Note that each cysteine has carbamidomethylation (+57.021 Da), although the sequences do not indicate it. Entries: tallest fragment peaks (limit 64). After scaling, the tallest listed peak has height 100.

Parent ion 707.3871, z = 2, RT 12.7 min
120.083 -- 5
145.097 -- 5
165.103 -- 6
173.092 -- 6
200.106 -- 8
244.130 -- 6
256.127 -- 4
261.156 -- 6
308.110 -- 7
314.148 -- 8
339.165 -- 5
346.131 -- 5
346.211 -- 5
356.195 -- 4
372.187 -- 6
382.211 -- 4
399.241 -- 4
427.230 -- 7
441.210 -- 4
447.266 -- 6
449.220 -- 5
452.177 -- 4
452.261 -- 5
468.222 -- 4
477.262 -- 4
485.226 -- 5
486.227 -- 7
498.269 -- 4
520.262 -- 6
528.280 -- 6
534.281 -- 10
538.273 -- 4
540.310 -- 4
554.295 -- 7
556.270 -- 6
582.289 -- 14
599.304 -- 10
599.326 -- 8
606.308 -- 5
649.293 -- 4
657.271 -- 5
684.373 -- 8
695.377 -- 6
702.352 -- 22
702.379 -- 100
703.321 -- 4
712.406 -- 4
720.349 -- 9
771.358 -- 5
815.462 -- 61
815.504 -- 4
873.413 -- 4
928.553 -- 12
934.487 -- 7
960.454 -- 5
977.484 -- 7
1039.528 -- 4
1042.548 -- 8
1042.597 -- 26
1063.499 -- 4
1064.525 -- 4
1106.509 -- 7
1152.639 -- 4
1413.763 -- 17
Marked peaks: y4 = 346.211, y6 = 534.281, y8 = 702.379, y9 = 815.462, y10 = 928.553, y11 = 1042.597, b2 = 173.092, b3 = 244.130, b4 = 372.187, b5 = 486.227, b6 = 599.304, b7 = 712.406, y8-H2O = 684.373, y12-H2O = 1152.639, b5-H2O = 468.222, b6-NH3 = 582.289, b7-NH3 = 695.377, a2 = 145.097, prec = 1413.763, int. AQN = 314.148, int. QNI = 356.195, int. AQNI = 427.230
Proposed sequence: TAAQNIIPASTGAAK
Estimated confidence: secure
Molecular formula: C60H104N18O21 | Calculated monoisotopic mass: 1412.7623 Da | Intensity explained: 58% | Cleavages seen: 8 of 14 | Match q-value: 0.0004 | Neutral mass: 1412.760 Da | Residues the ladder does not order: T1-A2, P8-A9, S10-T11, G12-K15

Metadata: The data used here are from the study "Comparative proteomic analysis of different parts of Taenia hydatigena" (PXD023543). The sample is from Taenia hydatigena. Digestion enzyme: trypsin. These spectra were measured on TripleTOF 5600.